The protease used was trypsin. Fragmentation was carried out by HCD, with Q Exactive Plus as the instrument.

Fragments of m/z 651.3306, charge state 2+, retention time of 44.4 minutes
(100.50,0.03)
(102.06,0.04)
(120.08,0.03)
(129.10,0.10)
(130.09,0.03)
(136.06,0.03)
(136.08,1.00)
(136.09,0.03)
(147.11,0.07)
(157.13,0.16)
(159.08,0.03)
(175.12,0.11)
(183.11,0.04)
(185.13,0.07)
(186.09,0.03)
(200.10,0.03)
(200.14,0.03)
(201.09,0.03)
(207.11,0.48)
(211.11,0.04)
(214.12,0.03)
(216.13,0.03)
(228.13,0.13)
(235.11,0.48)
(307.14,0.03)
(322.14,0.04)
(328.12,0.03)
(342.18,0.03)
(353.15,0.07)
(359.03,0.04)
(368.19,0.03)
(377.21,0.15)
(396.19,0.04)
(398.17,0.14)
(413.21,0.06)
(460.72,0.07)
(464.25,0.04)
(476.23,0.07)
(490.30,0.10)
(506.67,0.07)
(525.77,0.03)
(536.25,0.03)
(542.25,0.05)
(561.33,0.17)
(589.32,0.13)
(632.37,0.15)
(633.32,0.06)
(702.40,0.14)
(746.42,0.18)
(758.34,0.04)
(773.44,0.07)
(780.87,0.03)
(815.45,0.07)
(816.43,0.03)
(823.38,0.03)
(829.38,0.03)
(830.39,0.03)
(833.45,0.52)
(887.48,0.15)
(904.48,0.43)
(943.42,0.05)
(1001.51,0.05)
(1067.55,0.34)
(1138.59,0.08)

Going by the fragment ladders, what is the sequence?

The precursor at m/z 651.3306, charge 2+, has a neutral mass of 1300.647 Da.

For the y series, read from the C-terminus and start from water plus a proton (19.018):
y1 175.12: +156.10 = R
y3 377.21: +202.09 = a mass that would fit A + M, or T + T
y4 490.30: +113.09 = L/I
y5 561.33: +71.03 = A
y6 632.37: +71.04 = A
y7 746.42: +114.05 = N
y8 833.45: +87.03 = S
y9 904.48: +71.03 = A
y10 1067.55: +163.07 = Y
y11 1138.59: +71.04 = A
From the end of the y ladder to the whole peptide (MH+): 163.06 = Y

From a start of one proton (1.007), the b ions read from the N-terminal end:
b2 235.11: +234.10 = a mass that would fit A + Y, or F + S, or H + P
b3 398.17: +163.06 = Y

So far the sequence reads YAYASNAAL[202.09 Da]R, with masses in place of the unread parts. L is written for L/I.

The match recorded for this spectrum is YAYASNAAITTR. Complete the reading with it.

202.09 = TT (calculated 202.095)
Whole peptide: calculated 1300.641 Da, measured 1300.647.

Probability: 0.99
Fragment matches: y1 = 175.12; y3 = 377.21; y4 = 490.30; y5 = 561.33; y6 = 632.37; y7 = 746.42; y8 = 833.45; y9 = 904.48; y10 = 1067.55; y11 = 1138.59; b2 = 235.11; b3 = 398.17; y10-NH3 2+ = 525.77; a2 = 207.11; AI-CO internal = 157.13; AS internal = 159.08; AI internal = 185.13; NA internal = 186.09; YAS internal = 322.14; imm(Y) = 136.08